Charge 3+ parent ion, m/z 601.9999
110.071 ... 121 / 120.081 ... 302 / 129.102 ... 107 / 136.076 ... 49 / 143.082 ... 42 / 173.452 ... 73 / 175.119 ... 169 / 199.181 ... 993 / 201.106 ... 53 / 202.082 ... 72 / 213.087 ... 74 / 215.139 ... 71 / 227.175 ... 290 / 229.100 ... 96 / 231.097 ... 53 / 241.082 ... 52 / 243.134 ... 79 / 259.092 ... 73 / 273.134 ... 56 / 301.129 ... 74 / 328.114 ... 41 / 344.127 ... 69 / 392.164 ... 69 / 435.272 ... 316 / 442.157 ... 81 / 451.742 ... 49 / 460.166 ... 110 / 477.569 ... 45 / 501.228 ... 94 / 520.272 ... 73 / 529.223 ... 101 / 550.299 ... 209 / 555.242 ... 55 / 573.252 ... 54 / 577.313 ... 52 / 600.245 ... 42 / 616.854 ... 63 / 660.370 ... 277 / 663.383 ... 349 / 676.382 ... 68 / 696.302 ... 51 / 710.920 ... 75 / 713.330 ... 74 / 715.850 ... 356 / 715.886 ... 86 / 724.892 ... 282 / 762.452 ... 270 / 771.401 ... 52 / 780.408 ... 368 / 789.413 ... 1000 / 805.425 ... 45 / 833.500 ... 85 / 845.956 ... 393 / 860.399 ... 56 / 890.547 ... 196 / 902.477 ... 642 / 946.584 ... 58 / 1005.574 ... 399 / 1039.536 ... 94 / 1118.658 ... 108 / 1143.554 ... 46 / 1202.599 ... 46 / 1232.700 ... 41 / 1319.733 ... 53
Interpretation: LLEESNIDKVLDFIR, 99%
Mods: none | Molecular formula: C81H134N20O26 | Precursor mass error: +0.0 ppm | Matched intensity: 67% | Protein match: Dynamin-like domain-containing protein (SMUL_0554, A0AA86AJT5) | Position in protein: 318-332 | Residues whose order the peaks leave open: F13-I14
Assignments: 120.081 imm F, 175.119 y1, 199.181 a2, 202.082 int SN, 215.139 int LE-28, 227.175 b2, 231.097 int EE-28, 241.082 int EE-18, 243.134 int LE, 259.092 int EE, 435.272 y3, 460.166 int EESN, 550.299 y4, 616.854 y10^2, 660.370 y11^2, 663.383 y5, 715.886 y12-18^2, 724.892 y12^2, 762.452 y6, 780.408 y13-18^2, 789.413 y13^2, 845.956 y14^2, 890.547 y7, 1005.574 y8, 1118.658 y9, 1232.700 y10, 1319.733 y11
Likely co-fragmented peptide: AANPDMLFLPMYHPEVSMIAR (4+, m/z 601.55): 143.082 b2, 577.313 y5, 600.245 b6, 676.382 y6, 713.330 b7, 805.425 y7, 860.399 b8, 902.477 y8, 1039.536 y9, 1202.599 y10

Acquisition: Species listed for the study: Sulfurospirillum multivorans and Sulfurospirillum cavolei NBRC 109482. The sample: material: cells; extract: crude extract, short SDS gel cleanup. enzyme=trypsin. Mass spectrometer Orbitrap Fusion, fragmentation HCD.